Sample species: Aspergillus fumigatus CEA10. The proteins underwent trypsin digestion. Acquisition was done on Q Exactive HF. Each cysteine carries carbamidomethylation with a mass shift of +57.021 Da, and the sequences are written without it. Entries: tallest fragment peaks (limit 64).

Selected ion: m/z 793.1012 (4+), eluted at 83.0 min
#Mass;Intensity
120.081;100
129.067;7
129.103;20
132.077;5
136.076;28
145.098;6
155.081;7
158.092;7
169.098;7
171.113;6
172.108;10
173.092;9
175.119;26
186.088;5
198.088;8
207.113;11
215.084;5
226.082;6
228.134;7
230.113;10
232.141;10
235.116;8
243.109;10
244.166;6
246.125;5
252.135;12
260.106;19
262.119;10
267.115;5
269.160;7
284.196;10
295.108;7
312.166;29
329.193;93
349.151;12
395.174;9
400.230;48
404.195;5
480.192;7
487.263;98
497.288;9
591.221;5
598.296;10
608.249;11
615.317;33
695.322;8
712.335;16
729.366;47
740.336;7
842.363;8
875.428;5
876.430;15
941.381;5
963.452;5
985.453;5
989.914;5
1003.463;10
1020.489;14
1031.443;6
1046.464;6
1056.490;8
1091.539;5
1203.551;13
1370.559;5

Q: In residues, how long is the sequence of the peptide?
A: 31 residues.

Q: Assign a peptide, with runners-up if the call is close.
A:
- AGMYGQPHGFSYDHSSSPATAGSFNQSAPGR: high

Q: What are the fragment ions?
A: 175.119 is y1 | 232.141 is y2 | 329.193 is y3 | 400.230 is y4 | 487.263 is y5 | 615.317 is y6 | 729.366 is y7 | 876.430 is y8 | 1020.489 is y10 | 1091.539 is y11 | 129.067 is b2 | 260.106 is b3 | 480.192 is b5 | 608.249 is b6 | 842.363 is b8 | 1046.464 is b10 | 158.092 is y1-17 | 312.166 is y3-17 | 598.296 is y6-17 | 712.335 is y7-17 | 1003.463 is y10-17 | 591.221 is b6-17 | 145.098 is internal AT-28 | 155.081 is internal PG | 169.098 is internal PA | 173.092 is internal AT | 186.088 is internal GQ | 230.113 is internal TAG | 243.109 is internal NQ | 262.119 is internal FN | 349.151 is internal YGQ | 120.081 is imm F | 136.076 is imm Y

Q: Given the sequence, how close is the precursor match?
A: Using the theoretical m/z of 793.1009, one obtains an error of +0.4 ppm.

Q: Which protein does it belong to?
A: RNA polymerase II degradation factor 1 (KXV57_007049, A0A8H4HSN5), residues 707 to 737.

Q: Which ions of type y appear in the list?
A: y1, y2, y3, y4, y5, y6, y7, y8, y10 and y11.

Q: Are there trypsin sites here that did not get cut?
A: None were missed.